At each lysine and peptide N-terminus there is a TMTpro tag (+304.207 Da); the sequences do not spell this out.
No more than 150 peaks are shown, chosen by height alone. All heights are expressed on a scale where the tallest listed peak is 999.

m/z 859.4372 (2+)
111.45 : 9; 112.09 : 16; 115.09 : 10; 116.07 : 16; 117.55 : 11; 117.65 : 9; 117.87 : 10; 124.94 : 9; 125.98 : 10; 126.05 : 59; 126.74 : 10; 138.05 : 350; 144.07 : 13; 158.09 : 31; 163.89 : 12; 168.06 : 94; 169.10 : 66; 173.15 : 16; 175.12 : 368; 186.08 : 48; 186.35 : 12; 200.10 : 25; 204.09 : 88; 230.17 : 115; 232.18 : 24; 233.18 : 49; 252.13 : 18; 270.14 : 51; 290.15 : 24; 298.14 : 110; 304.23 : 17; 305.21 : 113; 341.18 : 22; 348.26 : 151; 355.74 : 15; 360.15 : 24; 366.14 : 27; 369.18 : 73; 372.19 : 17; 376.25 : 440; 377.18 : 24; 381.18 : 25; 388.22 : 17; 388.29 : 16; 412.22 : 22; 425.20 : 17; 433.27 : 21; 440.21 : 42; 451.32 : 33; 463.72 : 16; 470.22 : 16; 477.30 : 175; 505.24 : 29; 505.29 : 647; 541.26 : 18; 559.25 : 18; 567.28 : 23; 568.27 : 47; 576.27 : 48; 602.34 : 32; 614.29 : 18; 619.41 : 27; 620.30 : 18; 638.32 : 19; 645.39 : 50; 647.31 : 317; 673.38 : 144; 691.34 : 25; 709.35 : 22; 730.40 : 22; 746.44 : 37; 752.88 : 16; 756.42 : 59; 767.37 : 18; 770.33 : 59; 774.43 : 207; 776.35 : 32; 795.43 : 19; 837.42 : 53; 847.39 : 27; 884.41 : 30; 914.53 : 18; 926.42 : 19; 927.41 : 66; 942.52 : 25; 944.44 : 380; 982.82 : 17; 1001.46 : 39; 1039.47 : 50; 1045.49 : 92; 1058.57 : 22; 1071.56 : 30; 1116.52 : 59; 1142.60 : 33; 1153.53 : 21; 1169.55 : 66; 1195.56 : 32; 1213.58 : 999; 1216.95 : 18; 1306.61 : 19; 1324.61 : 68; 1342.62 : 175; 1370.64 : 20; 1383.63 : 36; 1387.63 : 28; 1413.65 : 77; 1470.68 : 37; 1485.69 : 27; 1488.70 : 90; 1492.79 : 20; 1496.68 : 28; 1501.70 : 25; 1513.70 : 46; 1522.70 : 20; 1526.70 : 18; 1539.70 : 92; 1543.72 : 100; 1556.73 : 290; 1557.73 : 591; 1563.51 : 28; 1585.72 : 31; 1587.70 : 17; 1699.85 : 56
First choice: AEPATPAEAAQSDR [confident, 99%]
Modified residues: only the fixed ones
Chemical formula: C65[13C]7H117N19[15N]2O27
Mass error: -0.3 ppm
Explained intensity: 61%
Backbone bonds with an ion: 13 of 13
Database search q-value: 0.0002
Protein's organism: Mus musculus
Observed mass: 1716.860 Da
Fragment ions:
y12	1213.58
b2	505.29
b1	376.25
y9	944.44
y1	175.12
y6	647.31
b5	774.43
y13	1342.62
a2	477.30
a1	348.26
b4	673.38
whole tag	305.21
int. EPA	298.14
y10	1045.49
int. PAEA	369.18
y13-H2O	1324.61
y9-NH3	927.41
int. PA	169.10
b5-H2O	756.42
y11	1116.52
int. PAT	270.14
a4	645.39
y5	576.27
int. PAEAAQ	568.27
int. PAEAA	440.21
a5	746.44
b9	1142.60
b3	602.34
y12-H2O	1195.56
y7	776.35
y1-NH3	158.09
b8	1071.56
y4	505.24
y8	847.39
int. AQ	200.10
b7	942.52
y3-NH3	360.15
y3	377.18
y2	290.15
int. PATPAE	567.28
int. ATPA	341.18
y5-NH3	559.25
a7	914.53
int. PAT-H2O	252.13
y9-H2O++	463.72
imm. R-NH3	112.09

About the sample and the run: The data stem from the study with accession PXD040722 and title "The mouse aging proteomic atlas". Sample organism: Mus musculus. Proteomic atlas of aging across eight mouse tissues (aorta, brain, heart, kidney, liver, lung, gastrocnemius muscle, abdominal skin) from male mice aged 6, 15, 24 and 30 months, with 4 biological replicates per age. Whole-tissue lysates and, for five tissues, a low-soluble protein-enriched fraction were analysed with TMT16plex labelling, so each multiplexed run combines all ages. Conditions of this sample: strain: C57BL/6J; genotype: wild type; mixed in run: ages 6, 15, 24 and 30 months. Enzyme: trypsin. Recorded on Orbitrap Fusion Lumos.